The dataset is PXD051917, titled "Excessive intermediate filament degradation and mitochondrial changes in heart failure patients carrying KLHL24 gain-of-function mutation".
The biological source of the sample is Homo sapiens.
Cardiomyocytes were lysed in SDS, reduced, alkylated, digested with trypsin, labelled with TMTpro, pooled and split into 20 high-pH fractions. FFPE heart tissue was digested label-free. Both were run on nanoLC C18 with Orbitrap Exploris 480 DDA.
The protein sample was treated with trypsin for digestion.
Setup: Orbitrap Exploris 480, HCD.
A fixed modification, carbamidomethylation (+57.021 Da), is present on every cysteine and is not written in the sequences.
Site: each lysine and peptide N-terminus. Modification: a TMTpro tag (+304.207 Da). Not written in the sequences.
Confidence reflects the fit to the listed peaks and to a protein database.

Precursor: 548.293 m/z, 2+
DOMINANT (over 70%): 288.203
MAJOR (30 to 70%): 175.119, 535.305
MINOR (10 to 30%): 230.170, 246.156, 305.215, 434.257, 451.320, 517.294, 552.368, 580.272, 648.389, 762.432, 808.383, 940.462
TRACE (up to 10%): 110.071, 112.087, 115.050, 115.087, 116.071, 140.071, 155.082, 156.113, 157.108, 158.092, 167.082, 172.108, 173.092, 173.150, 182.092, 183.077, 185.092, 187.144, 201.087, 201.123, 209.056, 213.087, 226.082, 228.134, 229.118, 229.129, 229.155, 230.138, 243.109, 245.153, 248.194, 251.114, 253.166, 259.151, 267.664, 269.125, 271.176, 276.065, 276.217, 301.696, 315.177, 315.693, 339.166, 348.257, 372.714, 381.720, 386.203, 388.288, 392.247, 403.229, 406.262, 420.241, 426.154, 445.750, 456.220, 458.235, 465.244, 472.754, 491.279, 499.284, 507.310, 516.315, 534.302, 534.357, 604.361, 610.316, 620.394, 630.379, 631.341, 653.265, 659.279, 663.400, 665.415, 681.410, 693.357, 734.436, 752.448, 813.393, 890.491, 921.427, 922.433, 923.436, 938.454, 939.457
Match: DAMADIR
Probability: 90%
Other contenders: none
Calculated mass: 1094.5715 Da | Backbone bonds with an ion: 5 of 6 | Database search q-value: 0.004 | Taxon: Homo sapiens | Neutral mass: 1094.571 Da | Residues the ladder does not order: M3-A4
Annotation:
112.087	imm(R-NH3)
157.108	y1-H2O
158.092	y1-NH3
175.119	y1
271.176	y2-NH3
288.203	y2
305.215	intact tag
386.203	y3-NH3
392.247	a1
403.229	y3
420.241	b1
491.279	b2
693.357	b4
808.383	b5